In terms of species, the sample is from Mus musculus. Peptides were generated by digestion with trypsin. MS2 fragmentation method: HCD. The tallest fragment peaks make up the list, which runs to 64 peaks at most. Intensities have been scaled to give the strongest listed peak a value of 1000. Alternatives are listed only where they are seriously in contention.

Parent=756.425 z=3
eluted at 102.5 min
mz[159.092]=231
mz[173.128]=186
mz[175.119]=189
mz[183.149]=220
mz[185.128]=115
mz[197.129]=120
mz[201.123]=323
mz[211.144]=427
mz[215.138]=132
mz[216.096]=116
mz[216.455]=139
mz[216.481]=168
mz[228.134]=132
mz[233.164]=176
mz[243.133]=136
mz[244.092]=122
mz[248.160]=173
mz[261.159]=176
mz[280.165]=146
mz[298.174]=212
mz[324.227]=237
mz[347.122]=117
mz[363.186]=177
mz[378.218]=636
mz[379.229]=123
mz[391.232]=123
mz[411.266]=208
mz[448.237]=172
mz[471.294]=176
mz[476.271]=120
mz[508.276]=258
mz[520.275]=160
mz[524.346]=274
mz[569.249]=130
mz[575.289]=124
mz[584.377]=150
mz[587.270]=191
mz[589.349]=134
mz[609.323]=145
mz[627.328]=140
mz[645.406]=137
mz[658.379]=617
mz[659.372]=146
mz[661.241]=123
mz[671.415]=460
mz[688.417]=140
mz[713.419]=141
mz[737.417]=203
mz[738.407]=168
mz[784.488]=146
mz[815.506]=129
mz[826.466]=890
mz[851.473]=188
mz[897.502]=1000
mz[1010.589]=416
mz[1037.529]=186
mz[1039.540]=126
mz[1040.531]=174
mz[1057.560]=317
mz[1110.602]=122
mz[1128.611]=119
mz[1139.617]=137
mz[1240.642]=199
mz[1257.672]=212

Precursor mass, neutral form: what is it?
In daltons, 2266.253, from (m/z − 1.00728) × 3.

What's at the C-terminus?
K (lysine).

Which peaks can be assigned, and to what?
173.128 is a2 | 183.149 is int. PL-CO | 185.128 is int. IA | 201.123 is b2 | 211.144 is int. PL | 215.138 is int. LE-CO | 216.096 is int. NT | 233.164 is int. LF-CO | 243.133 is int. LE | 244.092 is int. EN | 248.160 is y2 | 261.159 is int. LF | 280.165 is b3-H2O | 298.174 is b3 | 324.227 is int. PLL | 378.218 is y7++ | 411.266 is b4 | 448.237 is y4 | 471.294 is int. PLLF | 508.276 is int. PPLAE | 524.346 is b5 | 584.377 is int. PLLFL | 609.323 is int. PPLAET | 658.379 is y6 | 671.415 is b6 | 713.419 is int. PLLFLE | 737.417 is y7-H2O | 738.407 is y7-NH3 | 784.488 is b7 | 826.466 is y8 | 897.502 is y9 | 1010.589 is y10 | 1110.602 is b10-H2O | 1128.611 is b10 | 1139.617 is y11 | 1240.642 is b11-NH3 | 1257.672 is b11

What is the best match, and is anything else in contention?
LSPLLFLENTEIAAPPLAETK
How sure: 0.99

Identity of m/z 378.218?
mz=378.218; ion=y7++; description=the last 7 residues (PPLAETK), charge 2+

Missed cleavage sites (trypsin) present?
The peptide contains none.

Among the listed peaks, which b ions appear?
b2, b3, b4, b5, b6, b7, b10 and b11.